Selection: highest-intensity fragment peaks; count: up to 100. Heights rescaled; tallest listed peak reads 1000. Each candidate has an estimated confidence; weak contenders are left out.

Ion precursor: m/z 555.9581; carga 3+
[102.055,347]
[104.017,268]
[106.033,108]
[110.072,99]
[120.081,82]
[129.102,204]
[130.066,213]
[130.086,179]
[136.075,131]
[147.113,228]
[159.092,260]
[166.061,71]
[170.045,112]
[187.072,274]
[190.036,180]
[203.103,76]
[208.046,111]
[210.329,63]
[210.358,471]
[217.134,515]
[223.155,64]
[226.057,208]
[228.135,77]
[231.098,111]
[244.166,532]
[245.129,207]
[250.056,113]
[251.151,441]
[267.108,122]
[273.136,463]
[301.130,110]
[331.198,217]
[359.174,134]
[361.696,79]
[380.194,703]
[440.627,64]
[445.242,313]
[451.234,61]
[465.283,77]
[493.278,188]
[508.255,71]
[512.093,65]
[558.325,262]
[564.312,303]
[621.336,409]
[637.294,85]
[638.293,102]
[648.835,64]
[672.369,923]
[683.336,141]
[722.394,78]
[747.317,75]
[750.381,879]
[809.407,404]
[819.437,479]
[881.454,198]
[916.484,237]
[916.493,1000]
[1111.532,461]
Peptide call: IHEIAGEPFNINSPK
Certainty: 0.99
Runners-up: none close
Mods: none | Molecular formula: C75H116N20O23 | Theoretical neutral mass: 1664.8522 Da | Error: +0.2 ppm | Explained intensity: 64% | Bond coverage: 13 of 14 | Protein match: DNA polymerase I (polA, O34996) | Residues: 522-536 | Taxon: Bacillus subtilis | Neutral mass: 1664.852 Da
Explained peaks: 147.113: y1 +K; 244.166: y2 +P; 331.198: y3 +S; 445.242: y4 +N; 558.325: y5 +I; 672.369: y6 +N; 819.437: y7 +F; 916.493: y8 +P; 251.151: b2 +IH; 380.194: b3 +E; 493.278: b4 +I; 564.312: b5 +A; 621.336: b6 +G; 750.381: b7 +E; 129.102: y1-H2O; 130.086: y1-NH3; 223.155: a2; 465.283: a4; 187.072: int GE; 217.134: int PF-CO; 228.135: int NI; 245.129: int PF; 267.108: int HE; 359.174: int PFN; 451.234: int HEIA; 102.055: E immonium; 110.072: H immonium; 120.081: F immonium

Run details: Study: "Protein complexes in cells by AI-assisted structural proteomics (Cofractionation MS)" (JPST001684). The sample was taken from Bacillus subtilis subsp. subtilis str. 168. Sample details: strain: 168. Enzyme used for proteolysis: trypsin. Spectra were acquired on Q Exactive.